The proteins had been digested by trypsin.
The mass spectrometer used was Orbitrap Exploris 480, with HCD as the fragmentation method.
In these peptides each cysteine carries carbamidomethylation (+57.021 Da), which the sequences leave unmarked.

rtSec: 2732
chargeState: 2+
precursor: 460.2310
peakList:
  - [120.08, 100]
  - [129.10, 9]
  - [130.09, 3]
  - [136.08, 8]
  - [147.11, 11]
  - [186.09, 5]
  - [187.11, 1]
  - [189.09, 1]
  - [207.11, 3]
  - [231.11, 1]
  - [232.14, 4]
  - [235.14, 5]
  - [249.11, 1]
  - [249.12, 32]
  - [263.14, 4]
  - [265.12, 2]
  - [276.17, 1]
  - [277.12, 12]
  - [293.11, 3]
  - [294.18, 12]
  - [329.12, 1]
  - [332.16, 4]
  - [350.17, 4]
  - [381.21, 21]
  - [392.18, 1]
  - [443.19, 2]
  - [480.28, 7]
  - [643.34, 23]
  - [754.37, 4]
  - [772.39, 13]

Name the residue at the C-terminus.
That is lysine (K).

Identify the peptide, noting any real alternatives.
1. FEYVSFK (prob. 99%)

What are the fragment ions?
[(120.08, "imm F"), (129.10, "y1-H2O"), (130.09, "y1-NH3"), (136.08, "imm Y"), (147.11, "y1"), (187.11, "int VS"), (235.14, "int YV-CO"), (249.12, "a2"), (263.14, "int YV"), (265.12, "int EY-CO"), (276.17, "y2-H2O"), (277.12, "b2"), (293.11, "int EY"), (294.18, "y2"), (332.16, "int YVS-H2O"), (350.17, "int YVS"), (381.21, "y3"), (392.18, "int EYV"), (480.28, "y4"), (643.34, "y5"), (754.37, "y6-H2O"), (772.39, "y6")]